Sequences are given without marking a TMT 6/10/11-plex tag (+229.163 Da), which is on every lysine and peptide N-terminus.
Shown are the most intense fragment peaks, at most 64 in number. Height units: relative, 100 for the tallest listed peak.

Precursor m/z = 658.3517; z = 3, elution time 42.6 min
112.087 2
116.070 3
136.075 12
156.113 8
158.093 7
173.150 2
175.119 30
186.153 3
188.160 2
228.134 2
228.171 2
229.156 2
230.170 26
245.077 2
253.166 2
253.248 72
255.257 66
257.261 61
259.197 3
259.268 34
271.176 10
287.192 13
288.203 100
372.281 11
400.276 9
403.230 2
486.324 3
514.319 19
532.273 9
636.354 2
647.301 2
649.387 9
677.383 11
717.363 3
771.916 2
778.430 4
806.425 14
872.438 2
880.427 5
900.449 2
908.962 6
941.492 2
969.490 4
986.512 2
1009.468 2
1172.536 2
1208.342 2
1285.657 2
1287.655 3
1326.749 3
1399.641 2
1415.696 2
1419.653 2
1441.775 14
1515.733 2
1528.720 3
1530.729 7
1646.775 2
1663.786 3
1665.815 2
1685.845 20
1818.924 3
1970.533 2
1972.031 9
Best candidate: GINYEYKDEDLR
Estimated confidence: near certain, 99%
Modifications: only the fixed ones
Formula: C82[13C]8H139N19[15N]2O28
Mass error: +1.3 ppm
Explained intensity: 52%
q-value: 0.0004
Observed mass: 1972.033 Da
Residues whose order the peaks leave open: none
Labelled peaks: y(1) = 175.119 | y(2) = 288.203 | y(3) = 403.230 | y(4) = 532.273 | y(5) = 647.301 | b(1) = 287.192 | b(2) = 400.276 | b(3) = 514.319 | b(4) = 677.383 | b(5) = 806.425 | b(6) = 969.490 | b(7) = 1326.749 | b(8) = 1441.775 | b(10) = 1685.845 | y(1)-NH3 = 158.093 | y(2)-NH3 = 271.176 | a(1) = 259.197 | a(2) = 372.281 | a(3) = 486.324 | a(4) = 649.387 | a(5) = 778.430 | a(6) = 941.492 | internal-IN = 228.134 | internal-DE = 245.077 | internal-YKD = 636.354 | internal-KDED = 717.363 | Imm-R-NH3 = 112.087 | Imm-Y = 136.075 | tag ion = 230.170

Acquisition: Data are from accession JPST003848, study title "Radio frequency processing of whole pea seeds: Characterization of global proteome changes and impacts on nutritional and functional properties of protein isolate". Sample organism: Lathyrus oleraceus subsp. oleraceus. Recorded for this sample: material: seed protein isolate. The peptides come from proteins digested with trypsin. Mass spectrometer used: Q Exactive.